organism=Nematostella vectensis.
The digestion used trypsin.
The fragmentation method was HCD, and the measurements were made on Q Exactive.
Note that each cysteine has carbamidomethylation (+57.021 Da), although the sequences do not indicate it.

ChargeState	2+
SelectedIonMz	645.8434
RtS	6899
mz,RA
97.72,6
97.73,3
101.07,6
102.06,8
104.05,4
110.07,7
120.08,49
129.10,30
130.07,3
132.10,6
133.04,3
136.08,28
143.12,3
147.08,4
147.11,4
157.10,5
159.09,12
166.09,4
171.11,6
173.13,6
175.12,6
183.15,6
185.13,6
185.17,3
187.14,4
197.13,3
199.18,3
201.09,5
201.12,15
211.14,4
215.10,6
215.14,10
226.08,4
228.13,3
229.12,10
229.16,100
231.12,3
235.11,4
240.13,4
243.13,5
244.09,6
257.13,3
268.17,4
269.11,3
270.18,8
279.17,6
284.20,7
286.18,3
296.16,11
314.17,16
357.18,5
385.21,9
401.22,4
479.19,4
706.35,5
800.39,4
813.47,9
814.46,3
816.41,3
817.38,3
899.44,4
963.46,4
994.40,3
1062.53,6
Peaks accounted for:
Imm-Q 101.07
Imm-E 102.06
y1 132.10
Imm-Y 136.08
Imm-W 159.09
a2 201.12
y2-18 211.14
b2 229.12
y2 229.16
b3 357.18
internal-WEY 479.19
b6 800.39
b7 963.46
b8 1062.53
Possible sequences:
1. DIQKWEYVPL, probability 0.99
Modified residues: none
Elemental formula: C62H91N13O17
Theoretical neutral mass: 1289.6656 Da
Precursor error: +5.2 ppm
Bond coverage: 6 of 9
Organism: Nematostella vectensis
Cleavage: one end was not made by the enzyme